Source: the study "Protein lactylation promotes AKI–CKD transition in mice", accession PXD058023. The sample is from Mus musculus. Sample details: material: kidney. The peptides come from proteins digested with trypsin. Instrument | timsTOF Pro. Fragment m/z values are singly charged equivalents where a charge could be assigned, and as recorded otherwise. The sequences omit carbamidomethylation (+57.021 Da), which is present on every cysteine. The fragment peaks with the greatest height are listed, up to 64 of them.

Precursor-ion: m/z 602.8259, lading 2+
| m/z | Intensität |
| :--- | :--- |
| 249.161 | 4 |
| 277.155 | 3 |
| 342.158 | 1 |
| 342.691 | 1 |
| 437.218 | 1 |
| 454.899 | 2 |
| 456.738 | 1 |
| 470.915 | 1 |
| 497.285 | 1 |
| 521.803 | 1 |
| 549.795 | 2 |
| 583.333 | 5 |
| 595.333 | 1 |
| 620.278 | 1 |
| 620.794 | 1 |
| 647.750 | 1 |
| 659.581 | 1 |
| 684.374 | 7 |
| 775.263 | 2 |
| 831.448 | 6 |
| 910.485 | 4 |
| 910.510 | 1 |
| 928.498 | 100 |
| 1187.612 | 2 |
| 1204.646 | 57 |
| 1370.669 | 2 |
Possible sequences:
* YIPFTHGK(hib)R (probable, 85%)
Modifications: hydroxyisobutyrylation on K8
Formula: C57H85N15O14
Theoretical neutral mass: 1203.6400 Da
Share of listed intensity explained: 89%
Cleavages seen: 4 of 8
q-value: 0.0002
Organism: Mus musculus
Measured neutral mass: 1203.637 Da
Marked peaks:
| m/z | ion |
|---|---|
| 249.161 | a2 |
| 277.155 | b2 |
| 342.691 | y5++ |
| 583.333 | y4 |
| 684.374 | y5 |
| 831.448 | y6 |
| 910.485 | y7-H2O |
| 928.498 | y7 |
| 1204.646 | precursor |